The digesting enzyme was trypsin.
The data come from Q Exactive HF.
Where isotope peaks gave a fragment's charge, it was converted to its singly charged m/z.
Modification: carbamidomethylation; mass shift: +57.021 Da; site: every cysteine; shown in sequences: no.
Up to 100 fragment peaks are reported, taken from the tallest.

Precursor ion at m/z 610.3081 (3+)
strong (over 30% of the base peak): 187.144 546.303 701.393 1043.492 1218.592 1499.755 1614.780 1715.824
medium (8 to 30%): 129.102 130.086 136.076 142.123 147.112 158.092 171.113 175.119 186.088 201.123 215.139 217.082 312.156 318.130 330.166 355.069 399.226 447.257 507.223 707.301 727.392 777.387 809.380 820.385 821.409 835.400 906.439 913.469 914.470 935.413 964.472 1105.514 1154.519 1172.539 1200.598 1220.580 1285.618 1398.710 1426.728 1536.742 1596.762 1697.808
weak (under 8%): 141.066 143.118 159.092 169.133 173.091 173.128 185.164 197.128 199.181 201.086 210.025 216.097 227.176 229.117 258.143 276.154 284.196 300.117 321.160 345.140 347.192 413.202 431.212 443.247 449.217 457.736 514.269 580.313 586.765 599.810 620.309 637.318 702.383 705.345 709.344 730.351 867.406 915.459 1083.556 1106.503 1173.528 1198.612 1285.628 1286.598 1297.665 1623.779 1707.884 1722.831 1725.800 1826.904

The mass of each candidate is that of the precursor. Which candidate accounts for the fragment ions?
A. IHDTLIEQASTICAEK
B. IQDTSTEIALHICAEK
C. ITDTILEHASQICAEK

C = ITDTILEHASQICAEK. Tally of matched b and y ions: 8 for A, 7 for B and 19 for C.

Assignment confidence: confident
What each peak is: 129.102 [y1-H2O]; 130.086 [y1-NH3]; 147.112 [y1]; 173.091 [int AE-CO]; 187.144 [a2]; 197.128 [b2-H2O]; 199.181 [int IL-CO]; 201.086 [int AE]; 215.139 [b2]; 216.097 [int SQ]; 217.082 [int TD]; 227.176 [int IL]; 258.143 [y2-H2O]; 276.154 [y2]; 300.117 [int TDT-H2O]; 312.156 [b3-H2O]; 318.130 [int TDT]; 330.166 [b3]; 347.192 [y3]; 413.202 [b4-H2O]; 431.212 [b4]; 443.247 [int DTIL]; 507.223 [y4]; 586.765 [y10++]; 620.309 [y5]; 730.351 [y6-H2O]; 777.387 [b14++]; 835.400 [y7]; 906.439 [y8]; 1043.492 [y9]; 1154.519 [y10-H2O]; 1172.539 [y10]; 1285.618 [y11]; 1398.710 [y12]; 1499.755 [y13]; 1536.742 [b14-NH3]; 1596.762 [y14-H2O]; 1614.780 [y14]; 1697.808 [y15-H2O]; 1715.824 [y15]